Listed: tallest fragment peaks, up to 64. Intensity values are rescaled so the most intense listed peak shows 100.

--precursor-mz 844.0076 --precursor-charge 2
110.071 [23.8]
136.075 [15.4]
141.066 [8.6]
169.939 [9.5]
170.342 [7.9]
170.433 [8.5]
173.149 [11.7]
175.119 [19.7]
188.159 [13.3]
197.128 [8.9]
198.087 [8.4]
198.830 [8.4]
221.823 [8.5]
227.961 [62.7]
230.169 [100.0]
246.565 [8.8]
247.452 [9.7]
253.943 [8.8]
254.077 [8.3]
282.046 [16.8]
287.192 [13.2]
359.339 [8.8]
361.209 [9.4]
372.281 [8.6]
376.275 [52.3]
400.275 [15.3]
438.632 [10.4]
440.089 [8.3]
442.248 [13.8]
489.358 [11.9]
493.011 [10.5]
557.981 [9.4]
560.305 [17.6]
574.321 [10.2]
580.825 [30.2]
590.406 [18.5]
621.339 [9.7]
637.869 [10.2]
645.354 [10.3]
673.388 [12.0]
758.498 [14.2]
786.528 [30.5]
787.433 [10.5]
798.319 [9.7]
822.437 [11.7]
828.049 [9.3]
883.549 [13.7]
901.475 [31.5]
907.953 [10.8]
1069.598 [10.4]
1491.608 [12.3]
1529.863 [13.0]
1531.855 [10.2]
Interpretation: [TMT6plex]-GLC[Carbamidomethyl]LNNPVTLK[TMT6plex] 0.90
Mods: a TMT 6/10/11-plex tag on the N-terminus, carbamidomethylation on C3 and a TMT 6/10/11-plex tag on K11
Formula: C69[13C]8H133N17[15N]2O20S
Theoretical neutral mass: 1685.9904 Da
Explained intensity: 40%
Cleavages seen: 9 of 10
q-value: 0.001
Organism: Drosophila melanogaster
Fragment ions:
230.169  intact tag
287.192  b1
372.281  a2
376.275  y1
400.275  b2
489.358  y2
560.305  b3
590.406  y3
673.388  b4
786.528  y5
787.433  b5
883.549  y6-NH3
901.475  b6

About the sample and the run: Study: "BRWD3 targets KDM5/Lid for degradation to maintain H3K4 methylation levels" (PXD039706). The sample material stems from Drosophila melanogaster. The sample: material: embryos; time: 18-24 h after egg laying; extract: anti-HA immunoprecipitation; mixed conditions: BRWD3-HA IP and Oregon-R control IP, 3 replicates each. Digestion: trypsin. Which instrument and fragmentation? Orbitrap Fusion and HCD.